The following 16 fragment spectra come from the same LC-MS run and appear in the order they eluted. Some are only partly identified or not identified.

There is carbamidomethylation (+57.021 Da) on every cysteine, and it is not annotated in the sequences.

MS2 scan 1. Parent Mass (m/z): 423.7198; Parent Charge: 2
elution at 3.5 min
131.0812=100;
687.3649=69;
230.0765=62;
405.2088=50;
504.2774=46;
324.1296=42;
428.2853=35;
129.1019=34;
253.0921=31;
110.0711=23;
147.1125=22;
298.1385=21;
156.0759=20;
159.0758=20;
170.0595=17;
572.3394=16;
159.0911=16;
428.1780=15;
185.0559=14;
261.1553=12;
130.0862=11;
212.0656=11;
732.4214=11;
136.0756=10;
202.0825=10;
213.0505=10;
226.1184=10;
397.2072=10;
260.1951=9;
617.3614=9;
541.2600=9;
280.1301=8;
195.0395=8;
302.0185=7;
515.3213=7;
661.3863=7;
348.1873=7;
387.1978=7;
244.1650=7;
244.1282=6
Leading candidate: DNIVGSNK [firm]
Mods: none; Calculated mass: 845.4243 Da; Matched intensity: 35%
Marked peaks: y1-H2O = 129.1019, y1-NH3 = 130.0862, y1 = 147.1125, a2 = 202.0825, b2-H2O = 212.0656, b2-NH3 = 213.0505, b2 = 230.0765, y2-NH3 = 244.1282, y2 = 261.1553, y3 = 348.1873, y4-H2O = 387.1978, y4 = 405.2088, y5 = 504.2774, y6 = 617.3614

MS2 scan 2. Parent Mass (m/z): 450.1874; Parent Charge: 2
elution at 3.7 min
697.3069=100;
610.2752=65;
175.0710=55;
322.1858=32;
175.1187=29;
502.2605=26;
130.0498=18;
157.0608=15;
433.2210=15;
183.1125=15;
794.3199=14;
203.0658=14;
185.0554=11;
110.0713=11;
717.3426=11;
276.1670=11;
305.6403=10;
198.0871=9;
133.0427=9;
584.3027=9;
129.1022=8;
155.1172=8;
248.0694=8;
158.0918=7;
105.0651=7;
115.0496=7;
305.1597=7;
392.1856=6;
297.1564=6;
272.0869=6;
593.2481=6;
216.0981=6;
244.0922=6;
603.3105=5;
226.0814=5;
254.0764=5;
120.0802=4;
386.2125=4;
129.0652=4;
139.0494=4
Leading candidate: DSSCQFR [good]
Mods: only the fixed ones; Calculated mass: 898.3603 Da; Matched intensity: 63%
Marked peaks: imm F = 120.0802, imm C(cam) = 133.0427, y1-NH3 = 158.0918, a2 = 175.0710, y1 = 175.1187, b2-H2O = 185.0554, b2 = 203.0658, int SC = 248.0694, b3-H2O = 272.0869, y2-NH3 = 305.1597, y4++ = 305.6403, y2 = 322.1858, y3-NH3 = 433.2210, y4-NH3 = 593.2481, y4 = 610.2752, y5 = 697.3069

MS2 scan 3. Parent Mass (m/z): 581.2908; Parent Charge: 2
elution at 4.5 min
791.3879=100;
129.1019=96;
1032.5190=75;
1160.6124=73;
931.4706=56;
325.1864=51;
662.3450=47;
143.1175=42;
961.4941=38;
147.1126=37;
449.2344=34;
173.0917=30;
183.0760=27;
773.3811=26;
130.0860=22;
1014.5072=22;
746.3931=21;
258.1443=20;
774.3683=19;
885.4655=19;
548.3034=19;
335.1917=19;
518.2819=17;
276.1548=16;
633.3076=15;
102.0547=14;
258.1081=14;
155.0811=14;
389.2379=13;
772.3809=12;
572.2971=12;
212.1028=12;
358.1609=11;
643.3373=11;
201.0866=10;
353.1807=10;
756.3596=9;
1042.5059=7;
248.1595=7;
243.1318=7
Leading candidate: EAGIENVNSTK [firm]
Mods: none; Calculated mass: 1160.5673 Da; Matched intensity: 52%
Marked peaks: a1 = 102.0547, y1-H2O = 129.1019, y1-NH3 = 130.0860, y1 = 147.1126, a2 = 173.0917, b2-H2O = 183.0760, b2 = 201.0866, int IE = 243.1318, y2 = 248.1595, b3 = 258.1081, y3 = 335.1917, b4-H2O = 353.1807, y4 = 449.2344, y5 = 548.3034, y6 = 662.3450, y7-H2O = 773.3811, y7-NH3 = 774.3683, y7 = 791.3879, y9 = 961.4941
Further peaks fit a co-eluting peptide: KTGQLDELEK, charge 2, m/z 580.81; its peaks: y2 = 276.1548, y3 = 389.2379, y4 = 518.2819, y5 = 633.3076, b6 = 643.3373, y6 = 746.3931, b7 = 772.3809, b8 = 885.4655, y8 = 931.4706, b9 = 1014.5072, y9 = 1032.5190

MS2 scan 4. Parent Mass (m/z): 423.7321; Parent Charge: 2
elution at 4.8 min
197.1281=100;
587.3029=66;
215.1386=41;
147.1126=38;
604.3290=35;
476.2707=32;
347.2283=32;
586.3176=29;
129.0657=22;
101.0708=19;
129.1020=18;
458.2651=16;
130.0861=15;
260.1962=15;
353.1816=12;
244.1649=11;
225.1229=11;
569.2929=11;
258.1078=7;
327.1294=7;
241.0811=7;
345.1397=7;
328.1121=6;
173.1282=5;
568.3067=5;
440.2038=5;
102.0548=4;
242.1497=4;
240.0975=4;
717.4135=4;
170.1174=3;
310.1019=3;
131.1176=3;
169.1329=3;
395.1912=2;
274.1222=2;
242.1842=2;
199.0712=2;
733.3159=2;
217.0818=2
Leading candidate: EIQESLK [firm]
Mods: none; Calculated mass: 845.4494 Da; Matched intensity: 69%
Marked peaks: imm Q = 101.0708, a1 = 102.0548, y1-H2O = 129.1020, y1-NH3 = 130.0861, y1 = 147.1126, int ES-H2O = 199.0712, a2 = 215.1386, int ES = 217.0818, b2-H2O = 225.1229, int QE-H2O = 240.0975, int IQ = 242.1497, y2-H2O = 242.1842, int QE = 258.1078, y2 = 260.1962, int QES-H2O = 327.1294, int QES = 345.1397, y3 = 347.2283, b3-H2O = 353.1816, y4-H2O = 458.2651, y4 = 476.2707, y5-H2O = 586.3176, y5-NH3 = 587.3029, y5 = 604.3290, y6 = 717.4135

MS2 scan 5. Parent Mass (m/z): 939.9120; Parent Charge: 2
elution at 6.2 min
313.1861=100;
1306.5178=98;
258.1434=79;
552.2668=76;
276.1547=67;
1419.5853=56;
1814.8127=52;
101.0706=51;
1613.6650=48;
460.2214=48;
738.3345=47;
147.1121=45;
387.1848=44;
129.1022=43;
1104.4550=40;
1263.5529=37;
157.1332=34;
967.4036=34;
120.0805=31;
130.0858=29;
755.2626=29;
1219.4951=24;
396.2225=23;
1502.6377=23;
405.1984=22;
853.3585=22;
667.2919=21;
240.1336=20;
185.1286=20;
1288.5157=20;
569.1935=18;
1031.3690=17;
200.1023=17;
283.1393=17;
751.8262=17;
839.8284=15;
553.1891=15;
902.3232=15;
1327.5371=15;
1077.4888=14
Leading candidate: LAQM[Oxidation]ISDHNDADFEEK [firm]
Mods: oxidation on M4; Calculated mass: 1877.8102 Da; Matched intensity: 82%
Marked peaks: imm Q = 101.0706, imm F = 120.0805, y1-H2O = 129.1022, y1-NH3 = 130.0858, y1 = 147.1121, a2 = 157.1332, b2 = 185.1286, int AQ = 200.1023, y2-H2O = 258.1434, y2 = 276.1547, b3 = 313.1861, y3-H2O = 387.1848, b4-CH4SO = 396.2225, y3 = 405.1984, b4 = 460.2214, y4 = 552.2668, y5 = 667.2919, y6 = 738.3345, y7 = 853.3585, y8 = 967.4036, b10-CH4SO = 1077.4888, y9 = 1104.4550, y10 = 1219.4951, b12-CH4SO = 1263.5529, y11-H2O = 1288.5157, y11 = 1306.5178, b12 = 1327.5371, y12 = 1419.5853, y13-CH4SO = 1502.6377

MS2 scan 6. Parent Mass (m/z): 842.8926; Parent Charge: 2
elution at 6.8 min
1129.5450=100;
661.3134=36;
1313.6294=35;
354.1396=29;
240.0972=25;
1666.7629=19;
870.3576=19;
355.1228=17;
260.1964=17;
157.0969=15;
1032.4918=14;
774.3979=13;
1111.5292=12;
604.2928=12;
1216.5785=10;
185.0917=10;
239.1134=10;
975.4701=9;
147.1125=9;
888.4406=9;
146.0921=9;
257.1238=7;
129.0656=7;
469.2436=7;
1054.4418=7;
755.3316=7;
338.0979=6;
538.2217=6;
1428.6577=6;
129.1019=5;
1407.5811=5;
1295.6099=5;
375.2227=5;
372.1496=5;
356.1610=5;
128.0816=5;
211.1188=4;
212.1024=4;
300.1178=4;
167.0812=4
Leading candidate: QQDPSPGSNLGGGDDLK [firm]
Mods: none; Calculated mass: 1683.7700 Da; Matched intensity: 81%
Marked peaks: y1-H2O = 129.1019, y1 = 147.1125, int PS-CO = 157.0969, int PS-H2O = 167.0812, int PS = 185.0917, b2-H2O = 239.1134, b2-NH3 = 240.0972, b2 = 257.1238, y2 = 260.1964, int DPS = 300.1178, b3-H2O = 354.1396, b3-NH3 = 355.1228, b3 = 372.1496, y3 = 375.2227, b5-H2O = 538.2217, y6 = 604.2928, y7 = 661.3134, y8 = 774.3979, y9 = 888.4406, y10 = 975.4701, y11 = 1032.4918, y12-H2O = 1111.5292, y12 = 1129.5450, y13 = 1216.5785, y14-H2O = 1295.6099, y14 = 1313.6294, b15-H2O = 1407.5811, y15 = 1428.6577

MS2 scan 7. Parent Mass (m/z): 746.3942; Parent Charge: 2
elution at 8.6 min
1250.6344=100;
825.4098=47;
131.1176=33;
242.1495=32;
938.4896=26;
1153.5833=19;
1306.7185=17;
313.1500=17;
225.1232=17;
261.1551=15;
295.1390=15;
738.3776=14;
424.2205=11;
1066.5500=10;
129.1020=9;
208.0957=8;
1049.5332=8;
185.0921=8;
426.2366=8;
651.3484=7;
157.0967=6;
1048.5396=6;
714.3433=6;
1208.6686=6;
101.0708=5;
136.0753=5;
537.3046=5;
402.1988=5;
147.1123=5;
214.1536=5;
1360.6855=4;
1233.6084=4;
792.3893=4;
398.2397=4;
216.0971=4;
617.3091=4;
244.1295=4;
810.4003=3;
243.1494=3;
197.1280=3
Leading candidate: LQPSQLSSNLYNK [firm]
Mods: none; Calculated mass: 1490.7729 Da; Matched intensity: 83%
Marked peaks: imm Q = 101.0708, y1-H2O = 129.1020, imm Y = 136.0753, y1 = 147.1123, int PS-CO = 157.0967, int PS = 185.0921, a2 = 214.1536, int SQ = 216.0971, b2-NH3 = 225.1232, b2 = 242.1495, y2-NH3 = 244.1295, y2 = 261.1551, int QPS-H2O = 295.1390, int QPS = 313.1500, a4 = 398.2397, int LSSN = 402.1988, y3 = 424.2205, b4 = 426.2366, y4 = 537.3046, y11-NH3++ = 617.3091, y5 = 651.3484, y6 = 738.3776, y7 = 825.4098, y8 = 938.4896, y9-H2O = 1048.5396, y9-NH3 = 1049.5332, y9 = 1066.5500, y10 = 1153.5833, y11-NH3 = 1233.6084, y11 = 1250.6344, y12-H2O = 1360.6855

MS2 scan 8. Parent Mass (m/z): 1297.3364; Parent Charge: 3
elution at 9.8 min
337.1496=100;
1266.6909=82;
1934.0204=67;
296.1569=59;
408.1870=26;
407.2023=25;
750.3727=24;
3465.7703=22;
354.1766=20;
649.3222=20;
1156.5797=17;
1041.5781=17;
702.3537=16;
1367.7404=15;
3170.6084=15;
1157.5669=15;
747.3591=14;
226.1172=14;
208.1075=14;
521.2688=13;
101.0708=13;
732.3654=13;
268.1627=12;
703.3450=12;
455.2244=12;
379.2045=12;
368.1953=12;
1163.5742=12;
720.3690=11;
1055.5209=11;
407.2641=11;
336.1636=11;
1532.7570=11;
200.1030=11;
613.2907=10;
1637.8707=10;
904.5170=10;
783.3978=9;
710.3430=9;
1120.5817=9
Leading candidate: QPQAPPTPQQTPSTQAQGLPAQAQATPQHQQQLFLK [good]
Mods: none; Calculated mass: 3888.9871 Da; Matched intensity: 82%
Marked peaks: a1 = 101.0708, int QA = 200.1030, b2-H2O = 208.1075, b2 = 226.1172, int GLP = 268.1627, int PPT = 296.1569, b3-H2O = 336.1636, b3-NH3 = 337.1496, b3 = 354.1766, b4-H2O = 407.2023, y3 = 407.2641, b4-NH3 = 408.1870, int TPQQ = 455.2244, int PPTPQ = 521.2688, int PSTQAQ = 613.2907, b7-H2O = 702.3537, b7-NH3 = 703.3450, b7 = 720.3690, y7 = 904.5170, y8 = 1041.5781, b10-H2O = 1055.5209, b11-H2O = 1156.5797, b11-NH3 = 1157.5669, y10 = 1266.6909, y11 = 1367.7404, y14 = 1637.8707, y17 = 1934.0204, y29 = 3170.6084, y32 = 3465.7703

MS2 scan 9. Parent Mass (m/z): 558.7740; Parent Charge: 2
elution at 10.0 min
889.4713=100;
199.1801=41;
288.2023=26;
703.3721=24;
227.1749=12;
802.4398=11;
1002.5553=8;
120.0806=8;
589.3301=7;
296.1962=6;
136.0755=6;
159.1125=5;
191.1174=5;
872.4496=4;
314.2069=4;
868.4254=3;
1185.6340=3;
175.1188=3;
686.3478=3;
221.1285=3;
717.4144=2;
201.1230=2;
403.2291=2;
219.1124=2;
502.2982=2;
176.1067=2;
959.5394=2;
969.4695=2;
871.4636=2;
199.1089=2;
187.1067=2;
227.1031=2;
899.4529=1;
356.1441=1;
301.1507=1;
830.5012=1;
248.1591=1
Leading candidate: FTGTMDAFVK [tentative]
Marked peaks: imm F = 120.0806, a2 = 221.1285, y8 = 868.4254, y9 = 969.4695

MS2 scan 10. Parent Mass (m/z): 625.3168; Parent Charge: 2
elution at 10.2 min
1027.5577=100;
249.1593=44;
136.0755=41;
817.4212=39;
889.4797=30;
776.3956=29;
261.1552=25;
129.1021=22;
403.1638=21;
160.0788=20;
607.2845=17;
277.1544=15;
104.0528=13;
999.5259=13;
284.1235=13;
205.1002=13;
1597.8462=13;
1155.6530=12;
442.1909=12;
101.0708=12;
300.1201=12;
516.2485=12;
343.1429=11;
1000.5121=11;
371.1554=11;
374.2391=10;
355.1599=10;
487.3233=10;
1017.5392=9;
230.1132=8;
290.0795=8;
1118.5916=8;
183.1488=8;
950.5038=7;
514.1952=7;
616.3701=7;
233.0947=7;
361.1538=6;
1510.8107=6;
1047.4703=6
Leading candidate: MTQLCELINK [firm]
Mods: only the fixed ones; Calculated mass: 1248.6206 Da; Matched intensity: 40%
Marked peaks: imm Q = 101.0708, imm M = 104.0528, y1-H2O = 129.1021, a2 = 205.1002, b2 = 233.0947, y2 = 261.1552, b3-H2O = 343.1429, b3 = 361.1538, y3 = 374.2391, int LCE = 403.1638, y4 = 487.3233, int LCEL = 516.2485, y5 = 616.3701, y6 = 776.3956, y7 = 889.4797, y8-H2O = 999.5259, y8-NH3 = 1000.5121, y8 = 1017.5392, y9 = 1118.5916

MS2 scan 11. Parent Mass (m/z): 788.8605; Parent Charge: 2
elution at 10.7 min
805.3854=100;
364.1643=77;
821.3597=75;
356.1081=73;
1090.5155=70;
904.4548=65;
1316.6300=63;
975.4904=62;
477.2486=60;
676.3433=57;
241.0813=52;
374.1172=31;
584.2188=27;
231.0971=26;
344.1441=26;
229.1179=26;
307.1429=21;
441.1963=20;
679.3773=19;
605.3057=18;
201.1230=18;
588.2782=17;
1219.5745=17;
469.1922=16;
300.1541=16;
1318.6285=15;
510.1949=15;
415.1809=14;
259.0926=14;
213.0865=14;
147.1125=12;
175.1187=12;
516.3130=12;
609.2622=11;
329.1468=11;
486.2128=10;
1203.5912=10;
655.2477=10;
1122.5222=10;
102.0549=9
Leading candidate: EEDLDAVEAQIGCK [firm]
Mods: only the fixed ones; Calculated mass: 1575.7087 Da; Matched intensity: 77%
Marked peaks: a1 = 102.0549, y1 = 147.1125, int DL-CO = 201.1230, int DL = 229.1179, a2 = 231.0971, b2-H2O = 241.0813, b2 = 259.0926, int LDA = 300.1541, y2 = 307.1429, int EAQ = 329.1468, int DLD = 344.1441, b3-H2O = 356.1081, y3 = 364.1643, b3 = 374.1172, int DLDA = 415.1809, b4-H2O = 469.1922, y4 = 477.2486, b5-H2O = 584.2188, y5-NH3 = 588.2782, y5 = 605.3057, y6 = 676.3433, y7 = 805.3854, y8 = 904.4548, y9 = 975.4904, y10 = 1090.5155, y11 = 1203.5912, y12 = 1318.6285

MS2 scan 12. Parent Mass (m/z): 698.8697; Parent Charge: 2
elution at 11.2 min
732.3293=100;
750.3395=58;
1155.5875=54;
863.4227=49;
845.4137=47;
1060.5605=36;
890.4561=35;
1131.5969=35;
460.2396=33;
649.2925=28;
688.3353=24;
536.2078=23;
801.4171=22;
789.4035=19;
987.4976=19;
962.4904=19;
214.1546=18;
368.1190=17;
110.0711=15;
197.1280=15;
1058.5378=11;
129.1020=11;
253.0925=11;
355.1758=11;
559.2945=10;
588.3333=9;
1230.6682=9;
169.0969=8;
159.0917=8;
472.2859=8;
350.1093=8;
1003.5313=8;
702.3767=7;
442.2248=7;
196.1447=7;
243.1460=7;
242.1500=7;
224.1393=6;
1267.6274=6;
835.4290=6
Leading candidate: QLPAWIEAANQR [firm]
Mods: none; Calculated mass: 1395.7259 Da; Matched intensity: 23%
Marked peaks: imm W = 159.0917, a2 = 214.1546, b2-H2O = 224.1393, b2 = 242.1500, int PAW = 355.1758, y5 = 559.2945, y6 = 688.3353, y7 = 801.4171, y8 = 987.4976, y9 = 1058.5378, y10 = 1155.5875

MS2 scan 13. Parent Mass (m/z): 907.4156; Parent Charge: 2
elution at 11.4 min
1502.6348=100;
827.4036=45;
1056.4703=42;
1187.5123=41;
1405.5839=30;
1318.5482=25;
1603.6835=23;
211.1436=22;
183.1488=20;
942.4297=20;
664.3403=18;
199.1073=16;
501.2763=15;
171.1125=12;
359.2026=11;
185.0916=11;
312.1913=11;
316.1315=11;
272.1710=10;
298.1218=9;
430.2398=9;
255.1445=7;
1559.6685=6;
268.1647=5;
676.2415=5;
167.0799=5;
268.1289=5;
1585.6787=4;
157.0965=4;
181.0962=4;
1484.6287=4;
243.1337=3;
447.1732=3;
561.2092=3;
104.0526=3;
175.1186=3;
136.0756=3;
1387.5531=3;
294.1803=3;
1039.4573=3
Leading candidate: LPTPSMMNDYYAASPR [firm]
Mods: none; Calculated mass: 1812.8175 Da; Matched intensity: 95%
Marked peaks: imm M = 104.0526, imm Y = 136.0756, int PS-CO = 157.0965, int PS-H2O = 167.0799, int PT-CO = 171.1125, y1 = 175.1186, int PT-H2O = 181.0962, a2 = 183.1488, int PS = 185.0916, int PT = 199.1073, b2 = 211.1436, y2-NH3 = 255.1445, y2 = 272.1710, b3-H2O = 294.1803, int PSM-H2O = 298.1218, b3 = 312.1913, int PSM = 316.1315, y3 = 359.2026, y4 = 430.2398, int PSMM = 447.1732, y5 = 501.2763, y6 = 664.3403, int PSMMND = 676.2415, y7 = 827.4036, y8 = 942.4297, y9 = 1056.4703, y10 = 1187.5123, y11 = 1318.5482, y12 = 1405.5839, y13-H2O = 1484.6287, y13 = 1502.6348, y14-H2O = 1585.6787, y14 = 1603.6835

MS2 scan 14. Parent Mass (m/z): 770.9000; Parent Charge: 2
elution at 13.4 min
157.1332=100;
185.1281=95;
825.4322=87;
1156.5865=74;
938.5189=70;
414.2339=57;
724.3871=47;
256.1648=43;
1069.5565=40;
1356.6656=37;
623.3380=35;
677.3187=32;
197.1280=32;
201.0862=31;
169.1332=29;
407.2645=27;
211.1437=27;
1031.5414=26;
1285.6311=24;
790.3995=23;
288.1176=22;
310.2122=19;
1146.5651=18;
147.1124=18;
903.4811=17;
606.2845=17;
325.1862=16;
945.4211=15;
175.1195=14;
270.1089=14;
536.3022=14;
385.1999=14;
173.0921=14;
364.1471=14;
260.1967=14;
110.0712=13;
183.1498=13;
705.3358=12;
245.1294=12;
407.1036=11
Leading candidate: ALAESMLTTSEFLK [firm]
Mods: none; Calculated mass: 1539.7854 Da; Matched intensity: 67%
Marked peaks: y1 = 147.1124, a2 = 157.1332, int AE-CO = 173.0921, b2 = 185.1281, int AE = 201.0862, int ML = 245.1294, b3 = 256.1648, y2 = 260.1967, int AES-H2O = 270.1089, int AES = 288.1176, int SEF = 364.1471, y3 = 407.2645, y4 = 536.3022, y5 = 623.3380, y6 = 724.3871, y7 = 825.4322, y8 = 938.5189, y9 = 1069.5565, y10 = 1156.5865, y11 = 1285.6311, y12 = 1356.6656
Further peaks fit a co-eluting peptide: LPVICMDISHDGALIATGSADR, charge 3, m/z 771.38; its peaks: y1 = 175.1195, b2 = 211.1437, b3 = 310.2122, y6 = 606.2845, y7 = 677.3187, y8 = 790.3995, y9 = 903.4811, y11 = 1031.5414, y12 = 1146.5651

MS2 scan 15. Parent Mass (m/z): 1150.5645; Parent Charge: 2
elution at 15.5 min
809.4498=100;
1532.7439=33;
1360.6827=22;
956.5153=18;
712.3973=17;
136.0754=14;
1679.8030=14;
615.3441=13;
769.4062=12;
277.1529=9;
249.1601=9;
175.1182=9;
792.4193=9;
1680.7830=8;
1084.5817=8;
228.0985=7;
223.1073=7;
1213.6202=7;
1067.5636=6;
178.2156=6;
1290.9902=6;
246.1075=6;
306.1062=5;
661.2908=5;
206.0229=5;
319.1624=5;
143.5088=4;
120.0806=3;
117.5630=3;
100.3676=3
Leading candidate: LYSSAVFGDFEQFPPPEITR [firm]
Mods: none; Calculated mass: 2299.1161 Da; Matched intensity: 81%
Marked peaks: imm F = 120.0806, imm Y = 136.0754, y1 = 175.1182, int SSA-H2O = 228.0985, int SSA = 246.1075, a2 = 249.1601, b2 = 277.1529, y5 = 615.3441, y6 = 712.3973, y7-NH3 = 792.4193, y7 = 809.4498, y8 = 956.5153, y9-NH3 = 1067.5636, y9 = 1084.5817, y10 = 1213.6202, y11 = 1360.6827, y13 = 1532.7439, y14 = 1679.8030

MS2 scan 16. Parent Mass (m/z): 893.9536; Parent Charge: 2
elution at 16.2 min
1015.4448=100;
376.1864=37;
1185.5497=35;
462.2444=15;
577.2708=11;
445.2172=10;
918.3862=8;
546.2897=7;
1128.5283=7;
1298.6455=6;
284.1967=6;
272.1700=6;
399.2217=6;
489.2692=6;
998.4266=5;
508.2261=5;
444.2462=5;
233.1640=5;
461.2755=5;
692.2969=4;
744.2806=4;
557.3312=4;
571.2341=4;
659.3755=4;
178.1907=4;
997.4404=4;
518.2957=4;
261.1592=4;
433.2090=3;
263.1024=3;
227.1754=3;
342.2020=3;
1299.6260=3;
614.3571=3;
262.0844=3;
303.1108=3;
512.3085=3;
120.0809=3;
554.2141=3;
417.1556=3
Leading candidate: IFDLIGLPPEDDWTR [firm]
Mods: none; Calculated mass: 1785.8938 Da; Matched intensity: 82%
Marked peaks: imm F = 120.0809, int LI = 227.1754, a2 = 233.1640, b2 = 261.1592, int FD = 263.1024, int LIG = 284.1967, int DLI = 342.2020, b3 = 376.1864, int DLIG = 399.2217, y3-NH3 = 445.2172, a4 = 461.2755, y3 = 462.2444, b4 = 489.2692, y8++ = 508.2261, y4 = 577.2708, b6 = 659.3755, y5 = 692.2969, int PEDDWT = 744.2806, y7 = 918.3862, y8-H2O = 997.4404, y8-NH3 = 998.4266, y8 = 1015.4448, y9 = 1128.5283, y10 = 1185.5497

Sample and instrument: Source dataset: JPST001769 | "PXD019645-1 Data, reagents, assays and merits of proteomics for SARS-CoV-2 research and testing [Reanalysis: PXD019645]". Proteolysis was carried out with trypsin. Analysis was carried out on Orbitrap Fusion Lumos.